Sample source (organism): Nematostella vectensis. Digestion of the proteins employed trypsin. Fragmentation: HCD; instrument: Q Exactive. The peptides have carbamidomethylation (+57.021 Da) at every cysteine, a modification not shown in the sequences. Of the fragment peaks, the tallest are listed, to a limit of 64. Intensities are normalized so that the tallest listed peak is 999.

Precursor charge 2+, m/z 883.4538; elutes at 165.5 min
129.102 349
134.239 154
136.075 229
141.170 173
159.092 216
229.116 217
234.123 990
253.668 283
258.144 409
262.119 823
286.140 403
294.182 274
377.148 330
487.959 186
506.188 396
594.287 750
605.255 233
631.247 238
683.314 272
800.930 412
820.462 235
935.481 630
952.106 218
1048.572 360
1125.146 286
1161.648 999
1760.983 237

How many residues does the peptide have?
15 amino acid residues.

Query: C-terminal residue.
That is lysine (K).

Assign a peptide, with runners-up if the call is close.
NFDEVLLDLLANDFK, 99%

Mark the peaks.
* 129.102 = y(1)-18
* 229.116 = internal-EV
* 234.123 = a(2)
* 262.119 = b(2)
* 294.182 = y(2)
* 377.148 = b(3)
* 506.188 = b(4)
* 594.287 = y(5)
* 605.255 = b(5)
* 820.462 = y(7)
* 935.481 = y(8)
* 1048.572 = y(9)
* 1161.648 = y(10)

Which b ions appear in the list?
b2, b3, b4 and b5.